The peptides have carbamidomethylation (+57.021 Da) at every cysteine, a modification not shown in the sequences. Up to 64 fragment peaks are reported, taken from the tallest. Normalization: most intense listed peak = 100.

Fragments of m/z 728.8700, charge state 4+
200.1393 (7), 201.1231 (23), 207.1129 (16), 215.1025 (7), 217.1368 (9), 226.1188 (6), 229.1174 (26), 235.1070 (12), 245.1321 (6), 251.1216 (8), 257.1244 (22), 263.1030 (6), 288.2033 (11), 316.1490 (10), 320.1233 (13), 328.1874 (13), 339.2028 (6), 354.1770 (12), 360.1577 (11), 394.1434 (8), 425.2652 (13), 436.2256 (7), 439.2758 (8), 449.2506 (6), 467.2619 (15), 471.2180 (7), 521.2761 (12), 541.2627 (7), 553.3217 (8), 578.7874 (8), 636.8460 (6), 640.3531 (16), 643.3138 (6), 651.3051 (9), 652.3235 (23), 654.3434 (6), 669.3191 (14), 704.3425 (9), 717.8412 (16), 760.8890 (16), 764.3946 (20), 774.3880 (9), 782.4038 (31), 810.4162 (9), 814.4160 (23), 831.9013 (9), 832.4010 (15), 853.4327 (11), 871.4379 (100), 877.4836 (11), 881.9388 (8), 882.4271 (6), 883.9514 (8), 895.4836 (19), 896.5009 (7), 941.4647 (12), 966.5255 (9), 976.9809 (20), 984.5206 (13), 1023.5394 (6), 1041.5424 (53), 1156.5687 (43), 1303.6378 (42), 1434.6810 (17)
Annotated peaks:
y2 +IR 288.2033
y3 +H 425.2652
y4 +Q 553.3217
y5 +S 640.3531
y7 +SS 814.4160
y8 +G 871.4379
y8^2+ 436.2256
y9 +L 984.5206
y10 +G 1041.5424
y10^2+ 521.2761
y11 +D 1156.5687
y11^2+ 578.7874
y12 +F 1303.6378
y12^2+ 652.3235
y13 +M 1434.6810
y13^2+ 717.8412
y14^2+ +L 774.3880
y15^2+ +D 831.9013
b5 354.1770
b6 +L 467.2619
b8 +SD 669.3191
b9 +L 782.4038
b10 +I 895.4836
b11 +A 966.5255
b12 +G 1023.5394
y8-18 853.4327
y12-18^2+ 643.3138
b6-18 449.2506
b8-18 651.3051
b9-18 764.3946
b10-18 877.4836
internal-LS 201.1231
internal-VD 215.1025
internal-LM-28 217.1368
internal-AGP 226.1188
internal-DL 229.1174
internal-FD-28 235.1070
internal-LM 245.1321
internal-AGQ 257.1244
internal-FD 263.1030
internal-LSD 316.1490
internal-FDG 320.1233
internal-VDL 328.1874
internal-GPAL 339.2028
internal-DLM 360.1577
internal-MFD 394.1434
y15^2+ M+1 832.4010
Match: GAGPALSDLIAGQVDLMFDGLGSSSQHIR, probability 99%
Modifications: none
Calculated mass: 2911.4498 Da
Precursor error: +0.4 ppm
Matched intensity: 83%
Backbone bonds with an ion: 20 of 28
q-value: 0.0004
Precursor neutral mass: 2911.451 Da
Residues the ladder does not order: G1-A5, S7-D8, Q13-V14, I28-R29

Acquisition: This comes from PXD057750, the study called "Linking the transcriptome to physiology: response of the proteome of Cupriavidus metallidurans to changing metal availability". The sample material stems from Cupriavidus metallidurans CH34. Experimental condition: medium: Tris-buffered mineral salt medium with sodium gluconate. Digest: trypsin. Acquisition details: instrument Orbitrap Exploris 480, fragmentation HCD.